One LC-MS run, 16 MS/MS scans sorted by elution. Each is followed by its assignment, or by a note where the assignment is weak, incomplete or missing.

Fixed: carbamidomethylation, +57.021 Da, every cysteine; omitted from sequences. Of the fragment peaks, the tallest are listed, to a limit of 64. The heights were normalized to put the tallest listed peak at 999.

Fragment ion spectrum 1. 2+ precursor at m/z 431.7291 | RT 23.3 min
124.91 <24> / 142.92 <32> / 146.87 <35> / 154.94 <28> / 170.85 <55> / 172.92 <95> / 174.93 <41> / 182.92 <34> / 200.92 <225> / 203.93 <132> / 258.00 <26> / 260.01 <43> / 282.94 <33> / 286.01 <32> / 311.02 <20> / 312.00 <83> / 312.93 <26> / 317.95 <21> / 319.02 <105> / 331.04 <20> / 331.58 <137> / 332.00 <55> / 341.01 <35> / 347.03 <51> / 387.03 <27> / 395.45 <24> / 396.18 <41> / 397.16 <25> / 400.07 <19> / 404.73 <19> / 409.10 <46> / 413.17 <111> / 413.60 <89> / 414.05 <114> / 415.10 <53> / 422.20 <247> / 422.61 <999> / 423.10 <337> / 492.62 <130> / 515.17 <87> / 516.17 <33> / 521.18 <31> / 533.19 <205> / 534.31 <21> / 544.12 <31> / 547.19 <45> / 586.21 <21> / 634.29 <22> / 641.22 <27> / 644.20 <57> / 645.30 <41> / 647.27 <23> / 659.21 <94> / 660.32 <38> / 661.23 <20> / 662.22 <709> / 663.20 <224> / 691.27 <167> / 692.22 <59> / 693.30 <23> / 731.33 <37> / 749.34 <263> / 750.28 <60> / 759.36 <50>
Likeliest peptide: LSETLDGK
Assignment confidence: 90%
Marked peaks: 203.93 y2, 319.02 y3, 533.19 y5, 662.22 y6, 331.58 y6^2+, 749.34 y7, 200.92 b2, 544.12 b5, 659.21 b6, 515.17 y5-H2O, 644.20 y6-H2O, 731.33 y7-H2O, 182.92 b2-H2O, 312.00 b3-H2O, 413.17 b4-H2O, 641.22 b6-H2O, 172.92 a2, 414.05 y4-H2O or b4-NH3, 422.61 precursor-H2O^2+, 534.31 y5 13C, 660.32 b6 13C, 663.20 y6 13C, 750.28 y7 13C

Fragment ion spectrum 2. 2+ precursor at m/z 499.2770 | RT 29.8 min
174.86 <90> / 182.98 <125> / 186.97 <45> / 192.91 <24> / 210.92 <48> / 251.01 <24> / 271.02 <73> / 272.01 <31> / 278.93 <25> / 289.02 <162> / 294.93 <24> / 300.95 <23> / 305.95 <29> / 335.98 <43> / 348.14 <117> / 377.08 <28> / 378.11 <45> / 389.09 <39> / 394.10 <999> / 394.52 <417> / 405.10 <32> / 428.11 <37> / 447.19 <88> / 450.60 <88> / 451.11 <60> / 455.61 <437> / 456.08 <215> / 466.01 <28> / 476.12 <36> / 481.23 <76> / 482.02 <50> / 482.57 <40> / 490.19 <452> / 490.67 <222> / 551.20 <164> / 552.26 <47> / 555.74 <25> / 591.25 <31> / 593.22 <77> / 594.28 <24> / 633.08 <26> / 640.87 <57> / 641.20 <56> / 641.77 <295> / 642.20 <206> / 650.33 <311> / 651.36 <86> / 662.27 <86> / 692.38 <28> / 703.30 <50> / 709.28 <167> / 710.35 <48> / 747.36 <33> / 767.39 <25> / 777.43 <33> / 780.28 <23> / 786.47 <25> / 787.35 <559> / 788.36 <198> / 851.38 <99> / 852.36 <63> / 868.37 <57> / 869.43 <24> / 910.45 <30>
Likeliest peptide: no confident match

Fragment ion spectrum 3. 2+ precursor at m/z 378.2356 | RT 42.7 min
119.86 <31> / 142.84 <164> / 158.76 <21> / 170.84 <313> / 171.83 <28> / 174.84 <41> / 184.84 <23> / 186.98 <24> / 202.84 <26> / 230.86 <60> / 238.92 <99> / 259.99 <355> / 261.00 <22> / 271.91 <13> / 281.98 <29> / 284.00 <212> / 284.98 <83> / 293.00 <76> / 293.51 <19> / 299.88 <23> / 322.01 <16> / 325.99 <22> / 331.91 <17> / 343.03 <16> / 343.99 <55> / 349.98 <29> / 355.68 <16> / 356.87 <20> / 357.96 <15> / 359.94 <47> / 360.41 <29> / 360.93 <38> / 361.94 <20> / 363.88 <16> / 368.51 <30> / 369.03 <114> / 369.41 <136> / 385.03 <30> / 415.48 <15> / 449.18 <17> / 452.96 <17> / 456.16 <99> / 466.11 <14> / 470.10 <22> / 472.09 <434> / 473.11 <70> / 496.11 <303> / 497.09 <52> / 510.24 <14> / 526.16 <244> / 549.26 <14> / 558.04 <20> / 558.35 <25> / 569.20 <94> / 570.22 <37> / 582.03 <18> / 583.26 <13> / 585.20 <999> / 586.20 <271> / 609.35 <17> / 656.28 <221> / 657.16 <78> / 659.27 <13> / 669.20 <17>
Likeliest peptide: VALPDIK
Assignment confidence: 60%
Marked peaks: 259.99 y2, 472.09 y4, 585.20 y5, 293.00 y5^2+, 656.28 y6, 170.84 b2, 284.00 b3, 496.11 b5, 142.84 a2, 369.41 precursor-H2O^2+, 473.11 y4 13C, 497.09 b5 13C, 586.20 y5 13C, 657.16 y6 13C

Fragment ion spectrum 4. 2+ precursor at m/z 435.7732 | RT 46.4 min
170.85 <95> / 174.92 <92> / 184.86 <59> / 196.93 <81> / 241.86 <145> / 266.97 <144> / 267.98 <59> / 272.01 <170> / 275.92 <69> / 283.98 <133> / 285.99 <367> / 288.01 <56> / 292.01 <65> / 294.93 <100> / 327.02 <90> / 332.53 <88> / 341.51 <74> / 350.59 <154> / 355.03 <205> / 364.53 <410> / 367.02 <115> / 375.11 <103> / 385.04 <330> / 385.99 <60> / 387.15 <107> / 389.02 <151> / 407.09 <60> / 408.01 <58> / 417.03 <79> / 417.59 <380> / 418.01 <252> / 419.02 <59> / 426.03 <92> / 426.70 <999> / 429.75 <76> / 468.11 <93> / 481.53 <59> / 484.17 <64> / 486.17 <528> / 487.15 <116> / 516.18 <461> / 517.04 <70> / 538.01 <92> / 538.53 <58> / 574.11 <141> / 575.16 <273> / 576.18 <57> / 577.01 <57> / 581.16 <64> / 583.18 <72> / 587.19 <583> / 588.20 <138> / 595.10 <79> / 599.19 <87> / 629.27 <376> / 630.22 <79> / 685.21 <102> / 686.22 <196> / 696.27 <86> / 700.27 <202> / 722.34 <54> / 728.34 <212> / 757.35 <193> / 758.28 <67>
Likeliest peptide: IGLTTLPR
Assignment confidence: 45%
Competing matches: IGITTLPR (prob. 45%)
Marked peaks, taking the likeliest candidate: 174.92 y1, 272.01 y2, 486.17 y4, 587.19 y5, 700.27 y6, 350.59 y6^2+, 757.35 y7, 170.85 b2, 283.98 b3, 599.19 b6, 696.27 b7, 581.16 b6-H2O, 367.02 b4-H2O or y3-H2O, 385.04 y3 or b4, 468.11 b5-H2O or y4-H2O, 426.70 precursor-H2O^2+, 487.15 y4 13C, 588.20 y5 13C, 758.28 y7 13C

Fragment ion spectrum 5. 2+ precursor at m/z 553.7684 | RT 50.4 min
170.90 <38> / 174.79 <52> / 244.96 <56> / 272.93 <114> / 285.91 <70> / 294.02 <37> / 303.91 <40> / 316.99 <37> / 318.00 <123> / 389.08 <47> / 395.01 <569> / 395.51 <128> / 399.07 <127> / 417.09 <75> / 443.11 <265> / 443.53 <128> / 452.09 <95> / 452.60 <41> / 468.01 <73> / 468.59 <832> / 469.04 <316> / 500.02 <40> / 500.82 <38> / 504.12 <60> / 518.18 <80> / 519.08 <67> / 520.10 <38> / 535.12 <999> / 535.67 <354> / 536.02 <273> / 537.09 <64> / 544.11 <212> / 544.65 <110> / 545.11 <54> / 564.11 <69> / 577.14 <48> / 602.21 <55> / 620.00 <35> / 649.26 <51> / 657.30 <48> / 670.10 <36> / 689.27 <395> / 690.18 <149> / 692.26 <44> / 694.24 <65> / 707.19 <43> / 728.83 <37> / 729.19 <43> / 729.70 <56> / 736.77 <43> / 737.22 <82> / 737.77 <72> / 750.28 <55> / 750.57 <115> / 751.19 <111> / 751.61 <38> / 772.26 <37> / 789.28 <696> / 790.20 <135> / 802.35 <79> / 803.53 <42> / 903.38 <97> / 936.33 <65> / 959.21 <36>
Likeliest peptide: none found

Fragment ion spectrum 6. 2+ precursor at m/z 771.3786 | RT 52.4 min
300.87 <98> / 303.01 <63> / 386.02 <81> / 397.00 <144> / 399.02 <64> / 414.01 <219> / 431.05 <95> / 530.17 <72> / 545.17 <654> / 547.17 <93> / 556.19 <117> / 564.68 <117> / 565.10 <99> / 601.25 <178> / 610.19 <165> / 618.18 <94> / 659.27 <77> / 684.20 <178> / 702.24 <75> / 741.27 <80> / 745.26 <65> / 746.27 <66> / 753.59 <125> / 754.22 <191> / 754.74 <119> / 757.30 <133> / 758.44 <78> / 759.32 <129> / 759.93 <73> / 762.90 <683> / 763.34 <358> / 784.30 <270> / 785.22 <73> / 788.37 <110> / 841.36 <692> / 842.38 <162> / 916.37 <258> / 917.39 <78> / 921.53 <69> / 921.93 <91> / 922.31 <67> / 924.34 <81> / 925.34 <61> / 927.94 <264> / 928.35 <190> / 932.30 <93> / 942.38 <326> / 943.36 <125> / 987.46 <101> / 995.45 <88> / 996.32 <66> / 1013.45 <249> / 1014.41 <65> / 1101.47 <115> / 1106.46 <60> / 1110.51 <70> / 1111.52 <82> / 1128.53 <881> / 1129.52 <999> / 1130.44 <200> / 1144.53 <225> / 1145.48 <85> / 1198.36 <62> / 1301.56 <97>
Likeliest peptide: NANLPVDAEATGVDR
Assignment confidence: 20%
Competing matches: PSQTNPAGCVFHVK (prob. 5%)
Marked peaks, taking the likeliest candidate: 547.17 y5, 618.18 y6, 1129.52 y11, 924.34 b9, 995.45 b10, 530.17 y5-NH3, 601.25 y6-NH3, 916.37 y9-NH3, 1111.52 y11-H2O, 763.34 precursor-NH3^2+, 917.39 y9-NH3 13C, 925.34 b9 13C, 996.32 b10 13C, 1130.44 y11 13C

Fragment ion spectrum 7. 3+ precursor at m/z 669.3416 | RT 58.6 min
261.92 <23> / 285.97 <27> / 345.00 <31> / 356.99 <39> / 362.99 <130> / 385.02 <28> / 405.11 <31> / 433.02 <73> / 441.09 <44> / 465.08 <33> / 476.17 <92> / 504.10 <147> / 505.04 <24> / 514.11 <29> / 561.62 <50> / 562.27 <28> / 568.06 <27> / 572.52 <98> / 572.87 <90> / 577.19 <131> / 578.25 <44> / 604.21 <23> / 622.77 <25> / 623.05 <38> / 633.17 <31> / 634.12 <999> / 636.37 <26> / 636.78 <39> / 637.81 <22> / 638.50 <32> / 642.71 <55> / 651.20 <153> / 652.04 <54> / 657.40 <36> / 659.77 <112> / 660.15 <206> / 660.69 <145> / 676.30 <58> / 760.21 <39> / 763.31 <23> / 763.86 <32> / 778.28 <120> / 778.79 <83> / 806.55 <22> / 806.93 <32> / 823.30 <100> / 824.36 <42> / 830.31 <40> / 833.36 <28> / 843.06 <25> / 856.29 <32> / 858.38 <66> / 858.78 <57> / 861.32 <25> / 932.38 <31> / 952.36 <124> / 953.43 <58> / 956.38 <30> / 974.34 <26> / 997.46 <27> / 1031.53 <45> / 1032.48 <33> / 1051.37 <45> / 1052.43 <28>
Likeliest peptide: no reliable match

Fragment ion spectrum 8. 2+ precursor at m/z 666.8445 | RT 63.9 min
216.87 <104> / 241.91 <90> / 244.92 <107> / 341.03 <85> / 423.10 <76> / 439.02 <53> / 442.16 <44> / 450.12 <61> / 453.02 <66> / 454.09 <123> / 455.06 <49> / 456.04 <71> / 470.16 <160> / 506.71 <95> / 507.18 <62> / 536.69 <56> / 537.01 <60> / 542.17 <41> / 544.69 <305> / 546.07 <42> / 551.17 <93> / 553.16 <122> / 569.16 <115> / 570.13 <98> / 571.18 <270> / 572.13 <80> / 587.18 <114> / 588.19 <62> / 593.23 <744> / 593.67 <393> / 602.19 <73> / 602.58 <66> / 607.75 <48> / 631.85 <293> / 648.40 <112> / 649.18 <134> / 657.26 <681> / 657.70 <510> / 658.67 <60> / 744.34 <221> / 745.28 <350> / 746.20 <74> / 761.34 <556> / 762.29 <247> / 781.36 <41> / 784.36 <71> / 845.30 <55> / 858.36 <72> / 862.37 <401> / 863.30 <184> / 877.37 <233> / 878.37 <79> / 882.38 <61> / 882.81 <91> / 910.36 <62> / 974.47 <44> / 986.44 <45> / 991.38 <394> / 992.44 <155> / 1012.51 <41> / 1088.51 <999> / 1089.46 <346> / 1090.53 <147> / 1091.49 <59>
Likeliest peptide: FPPNPEIDYIK
Assignment confidence: 80%
Marked peaks: 423.10 y3, 877.37 y7, 991.38 y8, 1088.51 y9, 544.69 y9^2+, 593.23 y10^2+, 244.92 b2, 456.04 b4, 553.16 b5, 910.36 b8, 974.47 y8-NH3, 439.02 b4-NH3, 216.87 a2, 882.38 a8, 657.70 precursor-H2O^2+, 878.37 y7 13C, 992.44 y8 13C, 1089.46 y9 13C

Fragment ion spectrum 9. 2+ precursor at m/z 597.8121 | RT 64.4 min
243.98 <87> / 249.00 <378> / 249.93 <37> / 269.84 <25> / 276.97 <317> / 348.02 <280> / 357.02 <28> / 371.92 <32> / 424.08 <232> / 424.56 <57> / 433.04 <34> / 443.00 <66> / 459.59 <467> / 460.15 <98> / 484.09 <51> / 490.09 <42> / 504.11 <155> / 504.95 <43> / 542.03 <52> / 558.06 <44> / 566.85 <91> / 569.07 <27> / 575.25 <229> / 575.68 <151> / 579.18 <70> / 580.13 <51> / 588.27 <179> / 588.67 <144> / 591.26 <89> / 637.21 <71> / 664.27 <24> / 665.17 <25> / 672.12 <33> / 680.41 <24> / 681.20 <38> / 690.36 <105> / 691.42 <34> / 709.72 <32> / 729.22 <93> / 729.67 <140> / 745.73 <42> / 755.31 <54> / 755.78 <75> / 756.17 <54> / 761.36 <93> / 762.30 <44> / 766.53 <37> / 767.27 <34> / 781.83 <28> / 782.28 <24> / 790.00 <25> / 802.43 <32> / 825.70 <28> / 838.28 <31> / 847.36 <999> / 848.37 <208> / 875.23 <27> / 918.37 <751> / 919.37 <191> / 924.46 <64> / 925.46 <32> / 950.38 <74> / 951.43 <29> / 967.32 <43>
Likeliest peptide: unknown

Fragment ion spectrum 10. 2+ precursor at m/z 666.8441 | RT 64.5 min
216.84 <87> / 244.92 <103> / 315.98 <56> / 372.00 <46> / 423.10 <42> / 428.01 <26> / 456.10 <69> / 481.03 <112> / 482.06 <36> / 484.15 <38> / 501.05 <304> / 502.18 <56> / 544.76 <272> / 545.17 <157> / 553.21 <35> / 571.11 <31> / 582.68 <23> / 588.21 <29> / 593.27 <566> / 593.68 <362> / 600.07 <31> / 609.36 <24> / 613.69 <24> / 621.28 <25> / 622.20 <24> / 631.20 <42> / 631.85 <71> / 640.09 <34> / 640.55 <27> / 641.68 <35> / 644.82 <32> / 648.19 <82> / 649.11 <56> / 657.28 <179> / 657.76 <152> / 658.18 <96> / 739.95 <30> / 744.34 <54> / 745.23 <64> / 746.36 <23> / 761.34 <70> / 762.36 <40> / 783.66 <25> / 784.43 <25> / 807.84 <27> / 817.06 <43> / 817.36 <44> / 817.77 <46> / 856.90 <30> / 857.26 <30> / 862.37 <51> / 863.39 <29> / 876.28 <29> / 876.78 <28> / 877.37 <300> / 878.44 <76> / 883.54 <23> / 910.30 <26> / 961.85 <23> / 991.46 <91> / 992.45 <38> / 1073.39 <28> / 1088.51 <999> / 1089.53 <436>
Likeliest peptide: FPPNPEIDYIK
Assignment confidence: 90%
Marked peaks: 423.10 y3, 877.37 y7, 991.46 y8, 1088.51 y9, 544.76 y9^2+, 593.27 y10^2+, 244.92 b2, 456.10 b4, 553.21 b5, 910.30 b8, 1073.39 b9, 657.76 precursor-H2O^2+, 878.44 y7 13C, 992.45 y8 13C, 1089.53 y9 13C

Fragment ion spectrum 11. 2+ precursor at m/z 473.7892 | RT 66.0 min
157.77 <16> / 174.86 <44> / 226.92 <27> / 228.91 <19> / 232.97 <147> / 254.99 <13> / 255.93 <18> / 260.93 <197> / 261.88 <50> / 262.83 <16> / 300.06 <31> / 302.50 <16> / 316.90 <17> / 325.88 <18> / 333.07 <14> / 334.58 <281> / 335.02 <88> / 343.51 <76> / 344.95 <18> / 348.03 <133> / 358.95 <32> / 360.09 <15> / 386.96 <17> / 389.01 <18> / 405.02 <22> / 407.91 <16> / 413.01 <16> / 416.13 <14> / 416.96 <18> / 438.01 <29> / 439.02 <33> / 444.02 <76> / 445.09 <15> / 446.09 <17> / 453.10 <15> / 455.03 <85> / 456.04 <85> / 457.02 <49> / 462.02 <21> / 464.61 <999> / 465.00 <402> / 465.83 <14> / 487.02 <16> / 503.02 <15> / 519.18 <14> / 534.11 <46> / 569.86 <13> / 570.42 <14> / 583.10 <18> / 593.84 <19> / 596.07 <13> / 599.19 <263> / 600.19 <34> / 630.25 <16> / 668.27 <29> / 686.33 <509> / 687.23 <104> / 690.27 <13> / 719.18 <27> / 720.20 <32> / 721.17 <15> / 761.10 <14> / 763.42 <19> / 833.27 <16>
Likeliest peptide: LFSPITLR
Assignment confidence: 60%
Marked peaks: 174.86 y1, 599.19 y5, 300.06 y5^2+, 686.33 y6, 343.51 y6^2+, 260.93 b2, 348.03 b3, 668.27 y6-H2O, 334.58 y6-H2O^2+, 232.97 a2, 464.61 precursor-H2O^2+, 600.19 y5 13C, 687.23 y6 13C

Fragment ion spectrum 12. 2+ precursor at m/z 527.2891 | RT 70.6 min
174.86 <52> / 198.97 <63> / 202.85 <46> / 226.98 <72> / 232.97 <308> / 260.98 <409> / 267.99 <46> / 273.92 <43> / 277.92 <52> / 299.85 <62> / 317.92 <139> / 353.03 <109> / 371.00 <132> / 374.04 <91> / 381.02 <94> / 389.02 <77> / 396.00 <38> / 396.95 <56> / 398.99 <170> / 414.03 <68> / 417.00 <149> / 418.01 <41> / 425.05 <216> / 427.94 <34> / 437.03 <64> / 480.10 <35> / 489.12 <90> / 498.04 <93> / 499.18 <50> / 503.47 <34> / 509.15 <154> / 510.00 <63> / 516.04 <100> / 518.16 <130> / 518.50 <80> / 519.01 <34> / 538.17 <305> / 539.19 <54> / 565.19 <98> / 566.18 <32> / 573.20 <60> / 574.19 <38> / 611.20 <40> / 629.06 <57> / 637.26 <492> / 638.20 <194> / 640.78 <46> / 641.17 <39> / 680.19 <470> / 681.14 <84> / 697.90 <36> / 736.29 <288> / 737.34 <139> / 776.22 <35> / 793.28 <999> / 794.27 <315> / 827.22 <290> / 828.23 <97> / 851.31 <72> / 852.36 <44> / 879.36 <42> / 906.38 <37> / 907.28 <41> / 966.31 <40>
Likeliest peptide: unidentified

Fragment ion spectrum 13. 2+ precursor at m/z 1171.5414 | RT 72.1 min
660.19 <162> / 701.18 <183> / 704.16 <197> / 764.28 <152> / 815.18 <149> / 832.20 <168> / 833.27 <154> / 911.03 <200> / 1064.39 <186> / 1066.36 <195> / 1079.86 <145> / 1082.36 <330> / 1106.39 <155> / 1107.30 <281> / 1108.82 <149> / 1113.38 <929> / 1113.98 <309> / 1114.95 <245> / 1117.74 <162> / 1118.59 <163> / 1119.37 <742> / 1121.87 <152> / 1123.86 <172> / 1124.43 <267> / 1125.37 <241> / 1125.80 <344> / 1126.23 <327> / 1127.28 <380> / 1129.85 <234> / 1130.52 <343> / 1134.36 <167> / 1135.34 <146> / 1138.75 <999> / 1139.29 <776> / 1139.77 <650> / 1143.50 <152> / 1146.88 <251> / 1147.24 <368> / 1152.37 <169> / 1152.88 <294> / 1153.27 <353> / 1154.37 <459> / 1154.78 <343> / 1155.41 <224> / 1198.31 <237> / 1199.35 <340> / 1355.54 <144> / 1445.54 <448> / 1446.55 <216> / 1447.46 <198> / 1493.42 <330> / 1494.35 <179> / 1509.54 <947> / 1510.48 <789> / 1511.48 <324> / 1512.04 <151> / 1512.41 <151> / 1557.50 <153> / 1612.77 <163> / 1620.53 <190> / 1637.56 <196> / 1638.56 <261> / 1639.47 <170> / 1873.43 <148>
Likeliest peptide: no reliable match

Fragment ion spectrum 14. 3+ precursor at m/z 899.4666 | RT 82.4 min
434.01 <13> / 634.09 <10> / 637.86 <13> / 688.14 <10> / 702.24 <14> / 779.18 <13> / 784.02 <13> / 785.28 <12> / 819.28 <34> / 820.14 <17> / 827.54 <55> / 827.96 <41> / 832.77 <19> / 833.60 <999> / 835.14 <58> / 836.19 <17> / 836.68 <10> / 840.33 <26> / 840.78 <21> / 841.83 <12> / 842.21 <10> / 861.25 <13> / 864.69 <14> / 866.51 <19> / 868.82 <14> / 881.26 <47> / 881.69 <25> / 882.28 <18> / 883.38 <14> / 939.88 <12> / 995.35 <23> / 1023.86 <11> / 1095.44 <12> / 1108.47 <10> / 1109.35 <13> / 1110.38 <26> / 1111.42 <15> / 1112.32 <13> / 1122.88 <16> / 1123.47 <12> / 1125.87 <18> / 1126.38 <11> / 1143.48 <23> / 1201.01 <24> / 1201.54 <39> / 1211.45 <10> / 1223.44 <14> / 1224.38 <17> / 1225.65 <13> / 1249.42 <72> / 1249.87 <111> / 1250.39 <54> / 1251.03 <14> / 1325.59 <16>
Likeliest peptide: none found

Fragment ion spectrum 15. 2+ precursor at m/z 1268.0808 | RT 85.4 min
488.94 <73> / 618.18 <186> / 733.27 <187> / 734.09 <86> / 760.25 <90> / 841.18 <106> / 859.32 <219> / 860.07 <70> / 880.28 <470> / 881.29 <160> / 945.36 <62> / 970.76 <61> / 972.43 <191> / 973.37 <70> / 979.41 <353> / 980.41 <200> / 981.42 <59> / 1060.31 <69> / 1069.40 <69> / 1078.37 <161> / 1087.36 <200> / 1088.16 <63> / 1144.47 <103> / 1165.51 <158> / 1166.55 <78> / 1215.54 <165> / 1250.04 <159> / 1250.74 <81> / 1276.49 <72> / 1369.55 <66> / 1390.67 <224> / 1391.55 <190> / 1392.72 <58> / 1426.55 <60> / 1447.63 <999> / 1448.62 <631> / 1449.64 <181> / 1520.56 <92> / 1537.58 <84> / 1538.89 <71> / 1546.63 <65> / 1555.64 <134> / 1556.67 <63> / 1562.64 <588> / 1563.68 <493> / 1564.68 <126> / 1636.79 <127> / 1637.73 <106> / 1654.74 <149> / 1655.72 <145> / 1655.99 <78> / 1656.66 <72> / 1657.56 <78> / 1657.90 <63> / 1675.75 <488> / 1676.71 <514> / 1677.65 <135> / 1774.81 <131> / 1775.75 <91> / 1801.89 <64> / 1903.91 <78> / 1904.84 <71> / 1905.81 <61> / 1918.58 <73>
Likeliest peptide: unidentified

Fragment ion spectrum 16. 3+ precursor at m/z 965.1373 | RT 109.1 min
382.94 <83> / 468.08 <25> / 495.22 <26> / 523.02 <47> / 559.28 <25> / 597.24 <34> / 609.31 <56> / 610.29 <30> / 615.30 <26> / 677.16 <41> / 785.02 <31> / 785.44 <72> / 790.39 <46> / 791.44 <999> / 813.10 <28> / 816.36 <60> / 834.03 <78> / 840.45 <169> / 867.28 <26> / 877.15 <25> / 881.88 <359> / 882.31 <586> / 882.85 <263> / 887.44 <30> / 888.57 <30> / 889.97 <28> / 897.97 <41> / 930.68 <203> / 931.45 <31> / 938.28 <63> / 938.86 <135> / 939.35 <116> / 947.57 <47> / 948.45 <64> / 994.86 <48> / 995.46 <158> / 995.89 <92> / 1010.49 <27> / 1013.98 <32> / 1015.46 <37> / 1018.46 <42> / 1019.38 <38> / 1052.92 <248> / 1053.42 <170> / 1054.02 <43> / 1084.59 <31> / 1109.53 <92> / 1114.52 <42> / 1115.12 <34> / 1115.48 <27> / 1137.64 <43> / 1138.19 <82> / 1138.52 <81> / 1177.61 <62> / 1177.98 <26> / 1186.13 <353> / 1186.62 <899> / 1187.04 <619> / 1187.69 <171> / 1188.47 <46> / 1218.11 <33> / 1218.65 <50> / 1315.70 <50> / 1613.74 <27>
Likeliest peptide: (-17.03)-QTYFPGLDLIPGNLELHEFEHDTPK
Assignment confidence: 90%
Marked peaks: 597.24 y5, 882.31 y15^2+, 938.86 y16^2+, 995.46 y17^2+, 1052.92 y18^2+, 1109.53 y19^2+, 1137.64 y20^2+, 1186.13 y21^2+, 791.44 y21^3+, 840.45 y22^3+, 523.02 b4, 677.16 b6, 790.39 b7, 1018.46 b9, 1084.59 b19^2+, 887.44 b8-H2O, 1114.52 b10-NH3

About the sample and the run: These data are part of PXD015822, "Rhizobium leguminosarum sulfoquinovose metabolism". The specimen is from Rhizobium cf. leguminosarum. Whole-cell lysates in SDS buffer, acetone precipitation, urea/thiourea resuspension, TCEP reduction, chloroacetamide alkylation, overnight trypsin digestion, C18 StageTip cleanup; label-free DDA on LTQ Orbitrap Elite. Sample conditions: material: whole cell lysate; treatment: sulfoquinovose. The proteins were cleaved with trypsin. Tandem mass spectra were obtained on LTQ Orbitrap Elite by means of CID fragmentation. Low-resolution MS/MS; allow 0.5 m/z on fragment masses.